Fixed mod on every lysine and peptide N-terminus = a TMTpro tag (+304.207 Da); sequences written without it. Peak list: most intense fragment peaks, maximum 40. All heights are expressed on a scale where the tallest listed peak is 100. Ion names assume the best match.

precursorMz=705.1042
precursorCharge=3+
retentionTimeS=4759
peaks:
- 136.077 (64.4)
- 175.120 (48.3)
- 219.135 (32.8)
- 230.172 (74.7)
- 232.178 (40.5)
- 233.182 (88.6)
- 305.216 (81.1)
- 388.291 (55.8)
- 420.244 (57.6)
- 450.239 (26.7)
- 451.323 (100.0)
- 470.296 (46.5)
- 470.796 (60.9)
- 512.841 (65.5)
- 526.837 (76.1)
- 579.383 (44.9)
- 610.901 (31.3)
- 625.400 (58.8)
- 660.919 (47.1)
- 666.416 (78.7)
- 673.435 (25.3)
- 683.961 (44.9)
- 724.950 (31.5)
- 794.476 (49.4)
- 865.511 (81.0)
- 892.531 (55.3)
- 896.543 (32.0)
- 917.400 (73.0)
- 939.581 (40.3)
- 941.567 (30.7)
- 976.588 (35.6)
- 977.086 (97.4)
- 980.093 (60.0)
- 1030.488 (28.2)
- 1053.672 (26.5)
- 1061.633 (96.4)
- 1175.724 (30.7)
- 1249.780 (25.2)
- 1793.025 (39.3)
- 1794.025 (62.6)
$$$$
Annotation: 451.323 y1 +K | 579.383 y2 +Q | 666.416 y3 +S | 794.476 y4 +Q | 865.511 y5 +A | 1061.633 y7 +PV | 420.244 b1 +D | 939.581 b3 +SK | 470.296 b3++ | 526.837 b4++ +L | 305.216 whole tag
Best candidate: DSKLPVAQSQK [almost certain, 99%]
Calculated monoisotopic mass: 2112.2724 Da
Precursor mass error: +8.7 ppm
Share of listed intensity explained: 35%
Bond coverage: 8 of 10
Taxon: Mus musculus
Residues the ladder does not order: S2-K3, P5-V6

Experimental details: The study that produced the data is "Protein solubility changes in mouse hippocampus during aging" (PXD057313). The sample derives from Mus musculus. The study examines how protein solubility changes in the mouse hippocampus during aging, profiling soluble and insoluble protein fractions. Samples from different ages and fractions were labelled with 18-plex TMT, pooled, and fractionated by basic pH reverse phase chromatography, so each run holds all conditions. Hippocampal tissue fractions run on short gels, in-gel trypsin digestion, TMT18-plex labelling, pooled, basic pH RP fractionation, nano C18 90 min gradient LC-MS/MS on Orbitrap Exploris 480, data-dependent HCD. Experimental condition: run type: fraction series; material: hippocampus; fraction: 8. Peptides were produced with trypsin as the protease. MS/MS on Orbitrap Exploris 480, fragmentation by HCD.